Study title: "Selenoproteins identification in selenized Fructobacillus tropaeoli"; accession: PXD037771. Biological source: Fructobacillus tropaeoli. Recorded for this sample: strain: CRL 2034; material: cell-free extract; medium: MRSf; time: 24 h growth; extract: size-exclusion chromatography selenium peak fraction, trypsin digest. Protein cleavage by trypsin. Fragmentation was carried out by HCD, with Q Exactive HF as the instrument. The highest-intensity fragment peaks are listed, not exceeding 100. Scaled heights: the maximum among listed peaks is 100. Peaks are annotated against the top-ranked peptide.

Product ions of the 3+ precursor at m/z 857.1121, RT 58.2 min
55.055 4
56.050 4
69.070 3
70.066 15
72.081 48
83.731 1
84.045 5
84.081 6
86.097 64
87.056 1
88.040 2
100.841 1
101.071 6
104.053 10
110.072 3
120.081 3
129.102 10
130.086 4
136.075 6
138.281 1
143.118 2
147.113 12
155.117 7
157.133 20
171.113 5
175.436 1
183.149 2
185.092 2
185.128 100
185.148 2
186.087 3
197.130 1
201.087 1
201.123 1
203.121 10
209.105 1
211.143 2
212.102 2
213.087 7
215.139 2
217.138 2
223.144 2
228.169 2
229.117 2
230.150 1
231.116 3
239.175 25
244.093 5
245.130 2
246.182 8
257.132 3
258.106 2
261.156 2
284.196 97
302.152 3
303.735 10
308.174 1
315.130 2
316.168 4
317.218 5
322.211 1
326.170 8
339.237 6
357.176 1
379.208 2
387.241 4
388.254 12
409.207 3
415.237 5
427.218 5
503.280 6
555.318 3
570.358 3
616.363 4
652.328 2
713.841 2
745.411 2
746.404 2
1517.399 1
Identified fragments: 147.113 [y(1) +K] | 246.182 [y(2) +V] | 317.218 [y(3) +A] | 388.254 [y(4) +A] | 503.280 [y(5) +D] | 616.363 [y(6) +I] | 745.411 [y(7) +E] | 284.196 [b(3) +IVA] | 415.237 [b(4) +M] | 129.102 [y(1)-H2O] | 130.086 [y(1)-NH3] | 228.169 [y(2)-H2O] | 387.241 [a(4)] | 143.118 [int(VA-CO)] | 171.113 [int(VA)] | 185.092 [int(PD-CO)] | 186.087 [int(AN)] | 197.130 [int(LT-H2O)] | 201.087 [int(AE)] | 201.123 [int(DL-CO)] | 213.087 [int(PD)] | 215.139 [int(LT)] | 229.117 [int(DL)] | 230.150 [int(TK)] | 244.093 [int(DQ)] | 258.106 [int(DAA)] | 302.152 [int(VAM)] | 315.130 [int(DQA)] | 326.170 [int(PDL)] | 357.176 [int(DQI)] | 427.218 [int(PDLT)] | 70.066 [imm(P)] | 72.081 [imm(V)] | 84.045 [imm(E-H2O)] | 84.081 [imm(K-NH3)] | 86.097 [imm(L/I)] | 87.056 [imm(N)] | 88.040 [imm(D)] | 101.071 [imm(Q)] | 104.053 [imm(M)]
Candidate: IVAMPDLTKDQIDQANAEIDAAVK
Estimated probability: 85%
Modifications: none | Intensity explained: 60% | Bonds covered: 9 of 23 | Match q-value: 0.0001 | Measured neutral mass: 2568.314 Da | Order not fixed by the main ion series: I1-A3, P5-A17